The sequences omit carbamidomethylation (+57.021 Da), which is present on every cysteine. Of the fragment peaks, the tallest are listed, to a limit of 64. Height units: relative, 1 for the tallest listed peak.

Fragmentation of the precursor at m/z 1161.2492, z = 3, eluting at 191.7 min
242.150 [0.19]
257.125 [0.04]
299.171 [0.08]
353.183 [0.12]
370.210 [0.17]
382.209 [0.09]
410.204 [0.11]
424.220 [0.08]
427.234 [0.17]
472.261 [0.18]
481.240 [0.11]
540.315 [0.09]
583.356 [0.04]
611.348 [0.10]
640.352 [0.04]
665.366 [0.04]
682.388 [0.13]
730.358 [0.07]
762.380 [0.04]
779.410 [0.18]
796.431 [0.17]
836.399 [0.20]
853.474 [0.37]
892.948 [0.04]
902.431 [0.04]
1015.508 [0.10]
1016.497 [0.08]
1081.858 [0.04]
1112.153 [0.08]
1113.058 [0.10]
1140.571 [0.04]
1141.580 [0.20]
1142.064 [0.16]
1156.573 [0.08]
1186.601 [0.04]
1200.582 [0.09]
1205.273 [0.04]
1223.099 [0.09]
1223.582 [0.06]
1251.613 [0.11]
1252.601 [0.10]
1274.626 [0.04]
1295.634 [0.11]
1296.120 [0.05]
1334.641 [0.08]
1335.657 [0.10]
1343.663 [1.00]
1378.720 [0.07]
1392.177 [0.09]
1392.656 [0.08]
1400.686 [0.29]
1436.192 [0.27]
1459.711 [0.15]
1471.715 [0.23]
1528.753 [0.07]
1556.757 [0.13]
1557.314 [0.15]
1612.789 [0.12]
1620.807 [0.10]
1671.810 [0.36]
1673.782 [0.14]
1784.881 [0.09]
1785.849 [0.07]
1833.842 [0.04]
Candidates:
1. LQQGLAANPSGYGPLTELPDWSFADGRPAPPMK 0.99
Modified residues: none
Calculated mass: 3480.7136 Da
Error: +3.5 ppm
Explained intensity: 73%
Bonds covered: 18 of 32
Protein: Large ribosomal subunit protein mL52 (Mrpl52, Q9D0Y8)
Protein positions: 28-60
Protein's organism: Mus musculus
Observed mass: 3480.726 Da
Identified fragments: 1343.663: y(25)^2, 853.474: y(8), 1671.810: y(15), 1400.686: y(26)^2, 1436.192: y(27)^2, 1471.715: y(28)^2, 836.399: y(15)^2, 1141.580: y(21)^2, 242.150: b(2), 472.261: y(4), 779.410: b(8)-17, 370.210: b(3), 427.234: b(4), 796.431: b(8), 1459.711: y(13), 1556.757: y(30)^2, 682.388: b(7), 353.183: b(3)-17, 1251.613: y(23)^2, 410.204: b(4)-17, 1620.807: y(31)^2, 611.348: b(6), 1113.058: y(20)^2, 540.315: b(5), 1223.099: y(22)^2, 1200.582: b(12), 1392.177: y(26)-17^2, 1784.881: y(16), 299.171: internal-QGL, 1334.641: y(25)-18^2, 730.358: y(13)^2, 640.352: y(6), 892.948: y(16)^2, 665.366: b(7)-17, 583.356: a(6), 257.125: internal-QQ, 1186.601: y(11)

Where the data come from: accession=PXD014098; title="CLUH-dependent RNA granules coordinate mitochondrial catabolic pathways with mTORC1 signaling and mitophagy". organism=Mus musculus. Recorded for this sample: material: primary hepatocytes; genotype: liver-specific Cluh knockout. The enzyme used for digestion was trypsin. Mass spectrometer: Q Exactive. Fragmentation method: HCD.